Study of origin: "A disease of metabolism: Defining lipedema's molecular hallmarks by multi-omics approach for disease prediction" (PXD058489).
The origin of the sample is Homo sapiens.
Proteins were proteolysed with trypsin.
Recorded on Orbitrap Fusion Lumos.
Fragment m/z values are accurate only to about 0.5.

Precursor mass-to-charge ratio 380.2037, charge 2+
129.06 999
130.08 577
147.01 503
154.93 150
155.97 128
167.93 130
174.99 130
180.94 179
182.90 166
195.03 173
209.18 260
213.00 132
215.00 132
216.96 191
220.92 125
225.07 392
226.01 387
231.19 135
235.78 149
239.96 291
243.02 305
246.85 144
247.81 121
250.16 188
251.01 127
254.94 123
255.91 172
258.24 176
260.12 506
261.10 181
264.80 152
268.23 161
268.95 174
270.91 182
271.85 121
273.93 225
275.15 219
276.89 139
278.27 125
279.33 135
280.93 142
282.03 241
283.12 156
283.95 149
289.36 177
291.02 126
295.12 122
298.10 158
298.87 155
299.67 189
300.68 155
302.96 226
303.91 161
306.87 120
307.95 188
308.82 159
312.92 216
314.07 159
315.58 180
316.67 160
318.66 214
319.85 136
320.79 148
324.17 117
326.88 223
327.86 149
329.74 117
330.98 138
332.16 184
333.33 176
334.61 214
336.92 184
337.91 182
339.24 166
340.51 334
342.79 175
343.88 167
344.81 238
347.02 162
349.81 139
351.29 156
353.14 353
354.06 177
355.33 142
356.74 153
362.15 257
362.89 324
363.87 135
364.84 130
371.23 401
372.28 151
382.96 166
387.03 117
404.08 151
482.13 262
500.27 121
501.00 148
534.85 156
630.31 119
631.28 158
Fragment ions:
ion	m/z
y1 +K	147.01
y2 +L	260.12
y6	631.28
b5	500.27
y1-H2O	129.06
b3-NH3	298.10
precursor-H2O++	371.23
Possible identities: {"QGEANLK": 0.50, "QGANEIK": 0.10, "another sequence or form": 0.40}
Precursor neutral mass: 758.393 Da